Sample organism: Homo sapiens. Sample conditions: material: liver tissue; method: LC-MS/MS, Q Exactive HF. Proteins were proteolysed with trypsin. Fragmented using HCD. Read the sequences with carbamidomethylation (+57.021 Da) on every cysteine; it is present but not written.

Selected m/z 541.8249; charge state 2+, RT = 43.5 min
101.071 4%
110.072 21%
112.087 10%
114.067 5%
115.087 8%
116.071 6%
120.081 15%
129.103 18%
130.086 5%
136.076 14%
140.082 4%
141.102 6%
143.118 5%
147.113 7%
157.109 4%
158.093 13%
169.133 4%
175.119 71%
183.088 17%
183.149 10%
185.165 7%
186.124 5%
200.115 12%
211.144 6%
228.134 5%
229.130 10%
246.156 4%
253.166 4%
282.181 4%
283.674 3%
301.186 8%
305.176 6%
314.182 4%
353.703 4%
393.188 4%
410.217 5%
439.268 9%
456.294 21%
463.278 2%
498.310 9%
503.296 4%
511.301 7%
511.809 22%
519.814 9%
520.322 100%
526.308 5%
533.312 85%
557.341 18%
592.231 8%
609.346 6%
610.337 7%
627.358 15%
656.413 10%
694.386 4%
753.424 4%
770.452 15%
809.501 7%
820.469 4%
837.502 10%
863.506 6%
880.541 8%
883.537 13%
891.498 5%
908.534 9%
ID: (+43.01)-RLNVTPLAR (confidence 99%)
Share of listed intensity explained: 55%
Cleavages seen: 7 of 8
Organism: Homo sapiens
Ion assignments: 533.312 is parent-NH3^2; 175.119 is y1; 456.294 is y4; 557.341 is y5; 627.358 is b5; 770.452 is y7; 158.093 is y1-NH3; 883.537 is y8; 200.115 is b1; 112.087 is Imm-R-NH3; 183.149 is internal PL-CO; 837.502 is b7; 229.130 is y2-NH3; 656.413 is y6; 439.268 is y4-NH3; 908.534 is b8; 880.541 is a8; 809.501 is a7; 610.337 is b5-NH3; 211.144 is internal PL; 305.176 is b5-H2O^2; 609.346 is b5-H2O; 891.498 is b8-NH3; 526.308 is b4; 410.217 is b3-NH3; 228.134 is internal LN; 314.182 is b5^2; 246.156 is y2; 353.703 is b6-H2O^2; 282.181 is internal PLA; 820.469 is b7-NH3; 157.109 is y1-H2O; 753.424 is y7-NH3